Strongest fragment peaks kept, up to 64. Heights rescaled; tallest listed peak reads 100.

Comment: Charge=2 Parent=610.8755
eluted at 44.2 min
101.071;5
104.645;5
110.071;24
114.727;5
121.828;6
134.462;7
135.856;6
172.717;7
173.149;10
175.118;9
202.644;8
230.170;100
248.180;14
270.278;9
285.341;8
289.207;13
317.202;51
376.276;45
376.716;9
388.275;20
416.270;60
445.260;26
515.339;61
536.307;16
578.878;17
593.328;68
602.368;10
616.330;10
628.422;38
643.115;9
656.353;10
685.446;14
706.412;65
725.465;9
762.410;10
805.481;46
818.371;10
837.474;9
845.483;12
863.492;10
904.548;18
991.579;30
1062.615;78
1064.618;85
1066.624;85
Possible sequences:
1. [TMT6plex]-SVVGLC[Carbamidomethyl]K[TMT6plex] [60%]
2. [TMT6plex]-SVGVLC[Carbamidomethyl]K[TMT6plex] [10%]
Two adjacent residues could be the other way round.
Neutral mass: 1219.736 Da
Assignments (first sequence): 230.17 = cleaved tag, 289.21 = a1, 317.20 = b1, 376.28 = y1, 388.28 = a2, 416.27 = b2, 515.34 = b3, 536.31 = y2, 602.37 = parent-17^2, 685.45 = b5, 706.41 = y4, 805.48 = y5, 845.48 = b6, 904.55 = y6

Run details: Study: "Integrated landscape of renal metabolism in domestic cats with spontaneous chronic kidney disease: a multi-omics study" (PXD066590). Species sampled: Felis catus. Sample conditions: material: kidney medulla. Protease used: trypsin. Instrument of acquisition: Orbitrap Fusion Lumos.